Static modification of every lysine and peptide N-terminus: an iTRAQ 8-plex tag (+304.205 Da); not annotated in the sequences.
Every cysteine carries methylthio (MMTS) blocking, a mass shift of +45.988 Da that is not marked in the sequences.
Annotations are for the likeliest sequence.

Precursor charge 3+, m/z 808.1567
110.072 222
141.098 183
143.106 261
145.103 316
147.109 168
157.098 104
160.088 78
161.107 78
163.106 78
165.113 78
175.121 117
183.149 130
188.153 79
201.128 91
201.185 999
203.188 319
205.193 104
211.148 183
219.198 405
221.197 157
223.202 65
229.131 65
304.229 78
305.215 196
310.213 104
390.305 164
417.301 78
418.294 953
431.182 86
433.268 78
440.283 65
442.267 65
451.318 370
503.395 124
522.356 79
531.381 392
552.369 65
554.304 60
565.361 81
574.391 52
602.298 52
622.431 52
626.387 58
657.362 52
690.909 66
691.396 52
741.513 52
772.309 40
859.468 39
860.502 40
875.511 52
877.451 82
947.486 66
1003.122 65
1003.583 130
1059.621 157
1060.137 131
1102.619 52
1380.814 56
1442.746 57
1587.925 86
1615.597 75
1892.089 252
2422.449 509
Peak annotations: {"305.22": "cleaved tag", "310.21": "internal PLV", "390.31": "a1", "418.29": "b1", "451.32": "y1", "503.40": "a2", "522.36": "y2", "531.38": "b2", "626.39": "y8(2+)", "690.91": "y9(2+)", "741.51": "b4", "875.51": "y5-NH3", "1380.81": "y9", "1892.09": "y14", "2422.45": "parent"}
Possible identities:
#1 LLPLVSDEVFIRDVAK, 0.90
Calculated mass: 2421.4457 Da
Precursor error: +1.1 ppm
Matched intensity: 36%
Backbone bonds with an ion: 7 of 15
Order not fixed by the main ion series: P3-L4, V5-D7, V9-V14

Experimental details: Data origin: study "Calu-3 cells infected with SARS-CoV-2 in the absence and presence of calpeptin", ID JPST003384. The sample originates from Homo sapiens. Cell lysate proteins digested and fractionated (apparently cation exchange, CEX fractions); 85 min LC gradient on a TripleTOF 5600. Sample details: strain: Calu-3; material: cells. Proteolysis was carried out with trypsin. Spectra from TripleTOF 5600.